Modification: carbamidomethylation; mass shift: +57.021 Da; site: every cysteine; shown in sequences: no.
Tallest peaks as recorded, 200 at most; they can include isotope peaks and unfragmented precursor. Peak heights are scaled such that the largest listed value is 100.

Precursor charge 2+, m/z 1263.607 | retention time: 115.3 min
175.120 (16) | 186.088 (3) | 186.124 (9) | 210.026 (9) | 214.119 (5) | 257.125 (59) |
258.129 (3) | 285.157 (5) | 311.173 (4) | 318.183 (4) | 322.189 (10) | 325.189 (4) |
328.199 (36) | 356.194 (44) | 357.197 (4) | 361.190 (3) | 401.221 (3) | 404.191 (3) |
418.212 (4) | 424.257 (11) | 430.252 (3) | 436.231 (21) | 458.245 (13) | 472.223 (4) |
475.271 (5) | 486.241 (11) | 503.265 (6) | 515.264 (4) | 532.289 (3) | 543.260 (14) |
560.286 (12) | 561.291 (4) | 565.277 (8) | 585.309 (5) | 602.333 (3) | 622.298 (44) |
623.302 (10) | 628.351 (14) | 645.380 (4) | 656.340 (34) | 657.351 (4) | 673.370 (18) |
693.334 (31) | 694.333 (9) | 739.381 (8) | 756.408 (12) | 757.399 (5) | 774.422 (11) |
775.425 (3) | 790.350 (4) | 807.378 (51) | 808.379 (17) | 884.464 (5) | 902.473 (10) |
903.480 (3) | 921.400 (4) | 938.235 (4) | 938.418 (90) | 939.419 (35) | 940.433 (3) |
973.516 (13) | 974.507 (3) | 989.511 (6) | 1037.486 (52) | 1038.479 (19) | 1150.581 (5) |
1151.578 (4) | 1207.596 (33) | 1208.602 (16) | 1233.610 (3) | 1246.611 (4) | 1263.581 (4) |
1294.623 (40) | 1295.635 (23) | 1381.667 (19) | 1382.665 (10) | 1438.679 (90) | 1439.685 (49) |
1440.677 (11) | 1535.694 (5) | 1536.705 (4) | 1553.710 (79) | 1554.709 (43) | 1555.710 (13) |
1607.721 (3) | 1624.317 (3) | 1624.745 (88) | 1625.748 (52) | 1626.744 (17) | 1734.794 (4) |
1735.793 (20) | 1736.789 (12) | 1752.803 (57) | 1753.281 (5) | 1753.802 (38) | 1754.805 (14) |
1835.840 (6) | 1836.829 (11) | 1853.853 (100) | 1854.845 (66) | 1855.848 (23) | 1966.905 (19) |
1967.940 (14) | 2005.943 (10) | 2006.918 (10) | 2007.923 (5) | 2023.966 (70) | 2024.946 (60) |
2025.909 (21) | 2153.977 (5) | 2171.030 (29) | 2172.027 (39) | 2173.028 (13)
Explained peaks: 175.120 y1, 322.189 y2, 436.231 y3, 565.277 y4, 622.298 y5, 693.334 y6, 807.378 y7, 938.418 y8, 1037.486 y9, 1150.581 y10, 1207.596 y11, 1294.623 y12, 1381.667 y13, 1438.679 y14, 1553.710 y15, 1624.745 y16, 1752.803 y17, 1853.853 y18, 2023.966 y20, 2171.030 y21, 257.125 b3, 356.194 b4, 503.265 b5, 560.286 b6, 673.370 b7, 774.422 b8, 902.473 b9, 973.516 b10, 790.350 y7-NH3, 921.400 y8-NH3, 1535.694 y15-H2O, 1607.721 y16-NH3, 1734.794 y17-H2O, 1735.793 y17-NH3, 1835.840 y18-H2O, 1836.829 y18-NH3, 2005.943 y20-H2O, 2006.918 y20-NH3, 486.241 b5-NH3, 543.260 b6-NH3, 656.340 b7-NH3, 756.408 b8-H2O, 757.399 b8-NH3, 884.464 b9-H2O, 328.199 a4, 475.271 a5, 532.289 a6, 186.088 int. AN, 186.124 int. NV-CO, 214.119 int. NV, 285.157 int. ANV, 318.183 int. FGL, 361.190 int. NVF, 401.221 int. GLVM, 418.212 int. NVFG, 458.245 int. LVMN, 258.129 b3 M+1, 357.197 b4 M+1, 561.291 b6 M+1, 623.302 y5 M+1, 694.333 y6 M+1, 775.425 b8 M+1, 808.379 y7 M+1, 903.480 b9 M+1, 939.419 y8 M+1, 1151.578 y10 M+1, 1208.602 y11 M+1, 1295.635 y12 M+1, 1382.665 y13 M+1, 1439.685 y14 M+1, 1440.677 y14 M+2, 1536.705 y15-H2O M+1, 1554.709 y15 M+1, 1555.710 y15 M+2, 1625.748 y16 M+1, 1626.744 y16 M+2, 1736.789 y17-NH3 M+1, 1753.802 y17 M+1, 1754.805 y17 M+2, 1854.845 y18 M+1, 1855.848 y18 M+2, 2007.923 y20-NH3 M+1, 2172.027 y21 M+1, 2173.028 y21 M+2
Interpretation: AANVFGLTQADGSSGLVMNAGENFR [0.99]
Theoretical neutral mass: 2525.1969 Da | Intensity explained: 88% | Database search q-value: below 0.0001 | Precursor neutral mass: 2525.199 Da | Order not fixed by the main ion series: A1-N3

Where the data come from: enzyme=trypsin. Instrument of acquisition: Q Exactive.